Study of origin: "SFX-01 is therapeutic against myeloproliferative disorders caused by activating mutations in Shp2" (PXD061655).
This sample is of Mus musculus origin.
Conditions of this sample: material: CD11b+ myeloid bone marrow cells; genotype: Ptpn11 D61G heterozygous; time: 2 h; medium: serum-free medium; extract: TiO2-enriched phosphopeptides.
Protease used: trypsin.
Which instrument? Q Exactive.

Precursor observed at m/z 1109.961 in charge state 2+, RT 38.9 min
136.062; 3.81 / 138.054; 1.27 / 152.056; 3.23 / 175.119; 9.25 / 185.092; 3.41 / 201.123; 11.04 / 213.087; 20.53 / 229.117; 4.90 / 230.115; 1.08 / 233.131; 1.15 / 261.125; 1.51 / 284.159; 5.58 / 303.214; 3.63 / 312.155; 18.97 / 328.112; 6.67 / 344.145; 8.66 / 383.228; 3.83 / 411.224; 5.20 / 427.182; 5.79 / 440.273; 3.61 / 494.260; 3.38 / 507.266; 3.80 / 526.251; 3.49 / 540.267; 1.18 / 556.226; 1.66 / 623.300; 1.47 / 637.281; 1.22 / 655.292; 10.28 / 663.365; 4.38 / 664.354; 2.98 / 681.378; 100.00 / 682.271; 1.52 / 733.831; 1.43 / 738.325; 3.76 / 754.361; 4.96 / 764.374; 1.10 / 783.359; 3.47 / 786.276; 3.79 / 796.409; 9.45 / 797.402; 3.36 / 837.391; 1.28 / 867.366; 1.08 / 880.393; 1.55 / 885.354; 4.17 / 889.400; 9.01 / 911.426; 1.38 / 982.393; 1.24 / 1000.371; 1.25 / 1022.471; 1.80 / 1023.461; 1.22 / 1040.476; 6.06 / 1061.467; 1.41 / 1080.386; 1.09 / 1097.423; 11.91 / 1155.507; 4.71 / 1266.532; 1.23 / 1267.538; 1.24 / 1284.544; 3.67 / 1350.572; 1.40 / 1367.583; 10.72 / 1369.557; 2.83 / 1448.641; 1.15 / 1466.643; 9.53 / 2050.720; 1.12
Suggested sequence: DLDPDVVT[+79.9663]EDEDDPGSHKR
Estimated confidence: 99%
Chemical formula: C87H136N25O41P | Calculated mass: 2217.9063 Da | Share of listed intensity explained: 80% | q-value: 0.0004 | Protein: Bromodomain adjacent to zinc finger domain protein 1A (Baz1a, O88379) | Position in protein: 725-743 | Order not fixed by the main ion series: D1-L2, P4-D5, P14-S16
Annotated peaks: 175.119 (y(1)) | 303.214 (y(2)) | 440.273 (y(3)) | 681.378 (y(6)) | 796.409 (y(7)) | 911.426 (y(8)) | 1040.476 (y(9)) | 1155.507 (y(10)) | 1284.544 (y(11)) | 229.117 (b(2)) | 344.145 (b(3)) | 556.226 (b(5)) | 655.292 (b(6)) | 754.361 (b(7)) | 663.365 (y(6)-H2O) | 664.354 (y(6)-NH3) | 1022.471 (y(9)-H2O) | 1266.532 (y(11)-H2O) | 1367.583 (y(12)-H3PO4) | 1466.643 (y(13)-H3PO4) | 733.831 (y(13)-H3PO4++) | 783.359 (y(14)-H3PO4++) | 889.400 (y(16)-H3PO4++) | 637.281 (b(6)-H2O) | 837.391 (b(8)-H3PO4) | 201.123 (a(2)) | 185.092 (int(DP-CO)) | 213.087 (int(DP)) | 312.155 (int(PDV)) | 328.112 (int(DPD)) | 411.224 (int(PDVV)) | 427.182 (int(DPDV)) | 507.266 (int(PGSHK)) | 1267.538 (y(11)-H2O M+1)